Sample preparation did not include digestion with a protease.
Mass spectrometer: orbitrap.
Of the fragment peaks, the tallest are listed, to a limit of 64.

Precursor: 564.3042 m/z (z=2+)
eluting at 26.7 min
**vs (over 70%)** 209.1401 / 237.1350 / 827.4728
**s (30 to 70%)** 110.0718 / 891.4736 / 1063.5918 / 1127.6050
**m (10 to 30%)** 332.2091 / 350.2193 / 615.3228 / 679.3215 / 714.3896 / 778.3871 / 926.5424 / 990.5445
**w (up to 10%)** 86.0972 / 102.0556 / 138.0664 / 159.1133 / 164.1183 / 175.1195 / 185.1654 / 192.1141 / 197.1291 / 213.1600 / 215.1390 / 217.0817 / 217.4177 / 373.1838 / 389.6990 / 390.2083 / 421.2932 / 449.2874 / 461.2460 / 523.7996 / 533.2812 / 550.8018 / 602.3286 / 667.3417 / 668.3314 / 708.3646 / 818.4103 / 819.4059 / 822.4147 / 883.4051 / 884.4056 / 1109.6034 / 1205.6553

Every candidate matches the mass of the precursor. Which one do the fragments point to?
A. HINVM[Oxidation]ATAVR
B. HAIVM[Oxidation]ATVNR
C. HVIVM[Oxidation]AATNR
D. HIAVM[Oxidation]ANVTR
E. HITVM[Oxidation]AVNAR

C: HVIVM[Oxidation]AATNR. Count of matched b and y ions: 2 for A, 2 for B, 11 for C, 2 for D and 2 for E.

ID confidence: 99%
Ion assignments: 86.0972 (imm L/I); 110.0718 (imm H); 175.1195 (y1); 185.1654 (internal-VI-CO); 209.1401 (a2); 213.1600 (internal-VI); 237.1350 (b2); 332.2091 (b3-H2O); 350.2193 (b3); 373.1838 (y3-NH3); 389.6990 (y7²⁺); 390.2083 (y3); 421.2932 (a4); 449.2874 (b4); 461.2460 (y4); 615.3228 (y6-CH4SO); 679.3215 (y6); 714.3896 (y7-CH4SO); 778.3871 (y7); 827.4728 (y8-CH4SO); 891.4736 (y8); 926.5424 (y9-CH4SO); 990.5445 (y9); 1127.6050 (parent)